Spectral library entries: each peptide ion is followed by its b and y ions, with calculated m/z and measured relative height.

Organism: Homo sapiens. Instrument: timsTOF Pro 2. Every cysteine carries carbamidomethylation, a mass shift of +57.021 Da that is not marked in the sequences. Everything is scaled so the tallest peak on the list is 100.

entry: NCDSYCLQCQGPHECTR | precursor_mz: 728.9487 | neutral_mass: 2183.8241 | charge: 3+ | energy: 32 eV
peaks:
390.108: 100 = b3 / 565.240: 35 = y4 / 572.735: 76 = y9(2+)
636.764: 97 = y10(2+) / 693.306: 95 = y11(2+) / 799.352: 40 = y6
800.234: 57 = b6 / 854.853: 78 = y13(2+) / 856.373: 46 = y7
955.883: 84 = y15(2+)

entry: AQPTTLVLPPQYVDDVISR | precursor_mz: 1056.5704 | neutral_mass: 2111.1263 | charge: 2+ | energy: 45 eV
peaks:
589.330: 59 = y5 / 612.335: 68 = b6 / 711.404: 87 = b7
824.488: 100 = b8 / 921.540: 59 = b9 / 1288.653: 54 = y11
1401.737: 51 = y12

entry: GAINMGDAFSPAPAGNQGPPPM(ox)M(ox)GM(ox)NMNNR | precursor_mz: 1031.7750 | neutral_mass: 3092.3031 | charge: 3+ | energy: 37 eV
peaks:
403.205: 51 = y3 / 648.288: 67 = y5 / 659.282: 42 = b7
719.291: 100 = y12(2+) / 730.319: 40 = b8 / 852.345: 41 = y7
877.387: 45 = b9 / 964.419: 56 = b10 / 1065.453: 17 = y20(2+)

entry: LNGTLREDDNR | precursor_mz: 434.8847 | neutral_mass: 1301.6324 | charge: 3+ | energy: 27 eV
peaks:
289.162: 39 = y2 / 404.189: 41 = y3 / 459.225: 24 = y7(2+)
507.746: 62 = b9(2+) / 519.216: 46 = y4 / 538.260: 100 = y9(2+)
564.768: 33 = b10(2+) / 595.281: 59 = y10(2+) / 648.258: 20 = y5
899.458: 22 = b8

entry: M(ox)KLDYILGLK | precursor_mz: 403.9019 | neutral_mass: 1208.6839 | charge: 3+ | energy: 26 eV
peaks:
260.197: 78 = y2 / 317.218: 46 = y3 / 353.729: 60 = y6(2+)
389.222: 46 = b3 / 430.302: 100 = y4 / 504.249: 37 = b4
543.386: 30 = y5 / 667.312: 55 = b5 / 706.450: 34 = y6
780.396: 31 = b6 / 821.477: 28 = y7

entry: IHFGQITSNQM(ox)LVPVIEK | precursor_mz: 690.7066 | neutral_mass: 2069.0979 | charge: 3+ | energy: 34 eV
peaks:
583.299: 23 = b5 / 637.303: 72 = b11(2+) / 696.383: 100 = b6
944.549: 31 = y8 / 998.505: 22 = b9

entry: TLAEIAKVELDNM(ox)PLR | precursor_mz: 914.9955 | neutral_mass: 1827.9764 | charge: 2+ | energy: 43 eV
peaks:
415.219: 88 = b4 / 528.303: 39 = b5 / 599.340: 100 = b6
646.334: 80 = y5 / 727.435: 70 = b7 / 761.361: 9 = y6
826.503: 51 = b8 / 874.445: 53 = y7 / 1102.556: 25 = y9
1183.657: 55 = b11 / 1230.651: 36 = y10 / 1301.688: 38 = y11

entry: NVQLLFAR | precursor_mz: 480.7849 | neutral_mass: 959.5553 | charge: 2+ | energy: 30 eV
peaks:
342.177: 9 = b3 / 393.224: 39 = y3 / 506.309: 33 = y4
619.393: 57 = y5 / 747.451: 100 = y6

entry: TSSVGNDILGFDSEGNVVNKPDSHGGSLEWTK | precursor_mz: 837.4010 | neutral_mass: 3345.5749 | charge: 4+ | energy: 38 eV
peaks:
375.187: 95 = b4 / 432.209: 100 = b5 / 657.310: 74 = y12(2+)
661.279: 70 = b7 / 774.363: 27 = b8 / 778.379: 51 = y14(2+)
827.913: 52 = y15(2+) / 877.441: 48 = y8 / 877.447: 50 = y16(2+)
887.447: 67 = b9 / 944.468: 54 = b10 / 1027.500: 94 = y19(2+)
1128.530: 99 = y21(2+) / 1206.564: 55 = b12 / 1230.575: 20 = y23(2+)

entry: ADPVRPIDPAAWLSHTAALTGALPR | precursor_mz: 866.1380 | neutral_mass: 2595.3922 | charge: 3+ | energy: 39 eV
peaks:
481.259: 69 = b9(2+) / 513.314: 82 = y5 / 554.317: 59 = y11(2+)
727.446: 41 = y7 / 745.394: 66 = b14(2+) / 747.415: 68 = y14(2+)
749.430: 29 = b7 / 798.483: 46 = y8 / 813.923: 64 = b15(2+)
864.447: 40 = b16(2+) / 864.457: 43 = b8 / 866.978: 77 = y17(2+)
935.484: 69 = b18(2+) / 970.568: 100 = y10 / 1029.560: 20 = y20(2+)
1107.611: 28 = y21(2+) / 1163.121: 31 = b23(2+) / 1194.659: 48 = y12

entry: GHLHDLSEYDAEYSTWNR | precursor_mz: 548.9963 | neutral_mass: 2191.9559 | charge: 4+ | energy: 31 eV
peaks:
289.162: 46 = y2 / 380.690: 76 = b7(2+) / 445.212: 61 = b8(2+)
445.231: 32 = b4 / 475.241: 62 = y3 / 526.743: 50 = b9(2+)
560.258: 72 = b5 / 576.289: 43 = y4 / 584.257: 100 = b10(2+)
619.775: 50 = b11(2+) / 663.321: 85 = y5 / 673.342: 61 = b6
684.297: 53 = b12(2+) / 760.374: 41 = b7 / 826.384: 26 = y6
889.416: 23 = b8 / 955.427: 30 = y7 / 1052.480: 28 = b9
1167.506: 32 = b10 / 1238.544: 13 = b11

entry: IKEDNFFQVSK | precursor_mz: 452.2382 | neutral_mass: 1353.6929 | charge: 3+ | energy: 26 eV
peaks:
234.145: 50 = y2 / 333.213: 100 = y3 / 461.272: 45 = y4
600.299: 85 = b5 / 608.340: 79 = y5 / 621.312: 54 = y10(2+)
747.367: 76 = b6 / 755.409: 25 = y6 / 984.479: 40 = y8
1022.494: 44 = b8

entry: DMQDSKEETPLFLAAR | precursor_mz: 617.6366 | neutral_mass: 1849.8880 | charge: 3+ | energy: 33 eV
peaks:
246.156: 10 = y2 / 247.075: 11 = b2 / 317.193: 9 = y3
375.133: 7 = b3 / 394.245: 41 = y7(2+) / 430.277: 40 = y4
444.769: 12 = y8(2+) / 577.192: 10 = b5 / 577.346: 100 = y5
581.240: 12 = b10(2+) / 637.782: 9 = b11(2+) / 637.859: 13 = y11(2+)
681.375: 5 = y12(2+) / 690.430: 17 = y6 / 705.287: 11 = b6
738.888: 10 = y13(2+) / 787.482: 49 = y7 / 802.918: 13 = y14(2+)
834.330: 4 = b7 / 888.530: 7 = y8 / 963.372: 10 = b8
1017.573: 8 = y9 / 1064.420: 12 = b9 / 1146.615: 5 = y10
1274.557: 4 = b11

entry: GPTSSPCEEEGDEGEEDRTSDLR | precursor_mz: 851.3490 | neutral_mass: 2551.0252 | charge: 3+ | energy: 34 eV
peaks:
256.129: 100 = b3 / 288.203: 60 = y2 / 430.193: 80 = b5
527.246: 36 = b6 / 589.276: 49 = y10(2+) / 653.797: 62 = y11(2+)
711.311: 56 = y12(2+) / 739.821: 69 = y13(2+) / 804.343: 49 = y14(2+)
816.319: 48 = b8 / 868.864: 69 = y15(2+) / 1061.927: 14 = y18(2+)
1105.443: 21 = y19(2+) / 1132.922: 33 = b21(2+) / 1148.959: 63 = y20(2+)
1199.483: 42 = y21(2+) / 1246.453: 5 = b12